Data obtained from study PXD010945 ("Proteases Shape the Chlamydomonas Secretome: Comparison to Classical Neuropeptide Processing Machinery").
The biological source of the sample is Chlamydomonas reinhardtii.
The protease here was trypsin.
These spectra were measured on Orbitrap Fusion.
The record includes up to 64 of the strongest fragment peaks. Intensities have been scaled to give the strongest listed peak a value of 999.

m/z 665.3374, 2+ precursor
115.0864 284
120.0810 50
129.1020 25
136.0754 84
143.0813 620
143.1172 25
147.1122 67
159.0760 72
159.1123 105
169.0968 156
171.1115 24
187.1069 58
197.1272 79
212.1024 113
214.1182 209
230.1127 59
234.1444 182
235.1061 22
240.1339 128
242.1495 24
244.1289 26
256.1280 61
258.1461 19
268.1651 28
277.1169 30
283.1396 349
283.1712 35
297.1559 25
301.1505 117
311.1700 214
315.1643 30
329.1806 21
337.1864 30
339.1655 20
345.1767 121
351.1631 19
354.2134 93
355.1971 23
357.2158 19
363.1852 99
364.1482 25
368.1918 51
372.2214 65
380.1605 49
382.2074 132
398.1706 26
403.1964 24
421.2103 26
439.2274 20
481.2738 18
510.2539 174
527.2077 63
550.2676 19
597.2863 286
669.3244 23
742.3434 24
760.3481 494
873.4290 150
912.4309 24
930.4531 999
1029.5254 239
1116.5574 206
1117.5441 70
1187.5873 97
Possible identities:
* AAASVGIYSFESK (prob. 0.99)
Modified residues: none
Formula: C60H92N14O20
Theoretical neutral mass: 1328.6612 Da
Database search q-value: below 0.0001
From protein: Uncharacterized protein (CHLRE_09g395800v5, A0A2K3DD74)
Observed mass: 1328.660 Da
Ions assigned: {"115.0864": "a2", "120.0810": "immonium F", "129.1020": "y1-H2O", "136.0754": "immonium Y", "143.0813": "b2", "143.1172": "internal GI-CO", "147.1122": "y1", "159.0760": "internal AS", "159.1123": "internal SV-CO", "169.0968": "internal SV-H2O", "171.1115": "internal GI", "187.1069": "internal SV", "212.1024": "internal AAS-H2O", "214.1182": "b3", "230.1127": "internal AAS", "234.1444": "y2", "235.1061": "internal SF", "240.1339": "internal ASV-H2O", "244.1289": "internal SVG", "258.1461": "internal ASV", "277.1169": "internal FE", "283.1396": "b4-H2O", "301.1505": "b4", "315.1643": "internal ASVG", "329.1806": "internal AASV", "345.1767": "y3-H2O", "363.1852": "y3", "364.1482": "internal SFE", "380.1605": "internal YSF-H2O", "382.2074": "b5-H2O", "398.1706": "internal YSF", "421.2103": "internal GIYS", "439.2274": "b6-H2O", "510.2539": "y4", "550.2676": "y10-NH3++", "597.2863": "y5", "742.3434": "y6-H2O", "760.3481": "y6", "873.4290": "y7", "930.4531": "y8", "1029.5254": "y9", "1116.5574": "y10", "1187.5873": "y11"}